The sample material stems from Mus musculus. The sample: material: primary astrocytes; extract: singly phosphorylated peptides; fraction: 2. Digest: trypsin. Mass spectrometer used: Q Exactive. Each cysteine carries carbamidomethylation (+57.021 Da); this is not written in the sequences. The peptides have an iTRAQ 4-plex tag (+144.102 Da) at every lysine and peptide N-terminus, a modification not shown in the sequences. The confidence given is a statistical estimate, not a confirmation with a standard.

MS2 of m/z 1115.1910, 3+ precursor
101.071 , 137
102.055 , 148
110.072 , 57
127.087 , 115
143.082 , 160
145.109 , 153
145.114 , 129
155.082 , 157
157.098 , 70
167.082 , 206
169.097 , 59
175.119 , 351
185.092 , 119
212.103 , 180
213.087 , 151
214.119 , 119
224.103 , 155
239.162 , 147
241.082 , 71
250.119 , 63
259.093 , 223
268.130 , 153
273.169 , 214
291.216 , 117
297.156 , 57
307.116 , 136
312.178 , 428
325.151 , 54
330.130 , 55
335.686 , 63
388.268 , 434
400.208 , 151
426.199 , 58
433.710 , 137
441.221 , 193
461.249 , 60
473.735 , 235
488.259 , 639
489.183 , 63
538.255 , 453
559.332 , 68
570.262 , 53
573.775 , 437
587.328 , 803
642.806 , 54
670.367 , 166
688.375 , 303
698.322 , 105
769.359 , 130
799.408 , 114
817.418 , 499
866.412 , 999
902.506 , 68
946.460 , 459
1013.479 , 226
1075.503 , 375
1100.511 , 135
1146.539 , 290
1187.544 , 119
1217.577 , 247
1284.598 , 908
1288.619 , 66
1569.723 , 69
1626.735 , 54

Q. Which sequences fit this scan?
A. QSQVTEEEAAAAQTEGPSTPSSFPAQEEHR
Certainty: 99%
Other contenders: none

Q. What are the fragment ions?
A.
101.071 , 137 imm Q
102.055 , 148 imm E
110.072 , 57 imm H
127.087 , 115 int(GP-CO)
143.082 , 160 int(AA)
145.109 , 153 tag ion
145.114 , 129 none
155.082 , 157 int(GP)
157.098 , 70 int(PS-CO)
167.082 , 206 int(PS-H2O)
169.097 , 59 int(PA)
175.119 , 351 y1
185.092 , 119 int(PS)
212.103 , 180 none
213.087 , 151 none
214.119 , 119 int(AAA)
224.103 , 155 none
239.162 , 147 none
241.082 , 71 int(EE-H2O)
250.119 , 63 none
259.093 , 223 int(EE)
268.130 , 153 none
273.169 , 214 b1
291.216 , 117 none
297.156 , 57 int(PAQ)
307.116 , 136 none
312.178 , 428 y2
325.151 , 54 none
330.130 , 55 int(EEA)
335.686 , 63 none
388.268 , 434 none
400.208 , 151 none
426.199 , 58 int(PAQE)
433.710 , 137 y7++
441.221 , 193 y3
461.249 , 60 none
473.735 , 235 none
488.259 , 639 b3
489.183 , 63 int(TEEE)
538.255 , 453 none
559.332 , 68 a4
570.262 , 53 y4
573.775 , 437 none
587.328 , 803 b4
642.806 , 54 y11++
670.367 , 166 b5-H2O
688.375 , 303 b5
698.322 , 105 y5
769.359 , 130 y6
799.408 , 114 b6-H2O
817.418 , 499 b6
866.412 , 999 y7
902.506 , 68 none
946.460 , 459 b7
1013.479 , 226 y8
1075.503 , 375 b8
1100.511 , 135 y9
1146.539 , 290 b9
1187.544 , 119 y10
1217.577 , 247 b10
1284.598 , 908 y11
1288.619 , 66 b11
1569.723 , 69 y14
1626.735 , 54 none

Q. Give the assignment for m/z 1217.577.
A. m/z 1217.577 corresponds to b10, i.e. the first 10 residues (QSQVTEEEAA), charge 1+.

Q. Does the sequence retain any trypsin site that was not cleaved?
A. No, none.